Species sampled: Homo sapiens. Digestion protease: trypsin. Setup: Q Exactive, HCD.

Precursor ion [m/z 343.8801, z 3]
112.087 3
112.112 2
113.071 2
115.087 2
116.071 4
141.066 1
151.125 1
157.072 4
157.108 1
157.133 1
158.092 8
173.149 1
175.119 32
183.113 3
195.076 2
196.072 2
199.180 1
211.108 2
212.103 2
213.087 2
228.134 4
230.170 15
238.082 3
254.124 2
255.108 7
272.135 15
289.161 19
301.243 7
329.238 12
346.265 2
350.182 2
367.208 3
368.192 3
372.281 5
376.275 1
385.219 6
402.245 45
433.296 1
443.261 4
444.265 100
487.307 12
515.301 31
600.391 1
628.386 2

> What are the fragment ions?
175.119 = y1 | 289.161 = y2 | 402.245 = y3 | 329.238 = b1 | 444.265 = b2 | 515.301 = b3 | 628.386 = b4 | 157.108 = y1-H2O | 158.092 = y1-NH3 | 272.135 = y2-NH3 | 385.219 = y3-NH3 | 301.243 = a1 | 487.307 = a3 | 600.391 = a4 | 228.134 = internal LN | 112.087 = Imm-R-NH3 | 230.170 = intact tag

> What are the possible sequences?
(+229.16)-VDAILNR
P(correct): 98%

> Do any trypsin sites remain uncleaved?
The peptide contains none.

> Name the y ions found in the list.
y1, y2 and y3.

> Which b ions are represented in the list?
b1, b2, b3 and b4.